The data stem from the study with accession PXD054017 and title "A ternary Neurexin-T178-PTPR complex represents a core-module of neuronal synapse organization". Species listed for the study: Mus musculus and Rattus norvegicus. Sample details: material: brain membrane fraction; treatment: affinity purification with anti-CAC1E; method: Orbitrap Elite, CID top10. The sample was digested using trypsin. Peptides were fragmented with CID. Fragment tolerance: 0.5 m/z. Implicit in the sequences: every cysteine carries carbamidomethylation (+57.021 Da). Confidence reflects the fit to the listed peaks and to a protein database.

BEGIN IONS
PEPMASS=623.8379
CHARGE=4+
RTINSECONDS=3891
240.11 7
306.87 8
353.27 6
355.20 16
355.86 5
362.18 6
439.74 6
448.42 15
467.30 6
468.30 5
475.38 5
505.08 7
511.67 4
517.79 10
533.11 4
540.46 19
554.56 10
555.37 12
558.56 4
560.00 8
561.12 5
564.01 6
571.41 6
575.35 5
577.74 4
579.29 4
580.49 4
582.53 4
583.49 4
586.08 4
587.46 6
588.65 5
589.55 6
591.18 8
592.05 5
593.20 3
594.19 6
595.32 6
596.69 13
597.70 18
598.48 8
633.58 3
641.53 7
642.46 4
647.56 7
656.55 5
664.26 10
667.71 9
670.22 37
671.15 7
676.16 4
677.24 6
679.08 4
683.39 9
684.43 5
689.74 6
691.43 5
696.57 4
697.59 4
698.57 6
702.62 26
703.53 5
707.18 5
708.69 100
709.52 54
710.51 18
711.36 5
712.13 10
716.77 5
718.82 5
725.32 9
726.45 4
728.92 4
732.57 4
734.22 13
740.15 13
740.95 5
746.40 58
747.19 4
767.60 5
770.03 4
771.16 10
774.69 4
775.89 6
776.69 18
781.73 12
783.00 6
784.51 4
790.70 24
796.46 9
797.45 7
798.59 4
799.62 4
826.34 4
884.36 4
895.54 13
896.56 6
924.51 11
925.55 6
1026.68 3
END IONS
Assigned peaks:
y3 +SQK: 362.18
y4 +L: 475.38
y6++ +PH: 355.20
y7 +W: 895.54
y7++: 448.42
y9++ +AI: 540.46
y10++ +L: 596.69
y12++ +ET: 712.13
y13+++ +K: 517.79
y17+++: 670.22
y18+++ +D: 708.69
y19+++ +L: 746.40
b6-H2O: 683.39
b7-H2O: 796.46
b8-H2O: 924.51
b14-H2O++: 790.70
b19+++ or y19-H2O+++: 740.15
b8-H2O iso1: 925.55
Top hit: QQLDSELQKETLAIWPHLSQK, confident, 99%
Modifications: none
Monoisotopic mass: 2491.3071 Da
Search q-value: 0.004
Precursor neutral mass: 2491.322 Da
Order not shown by the fragments: S5-Q8, E10-T11, A13-I14, P16-H17, S19-K21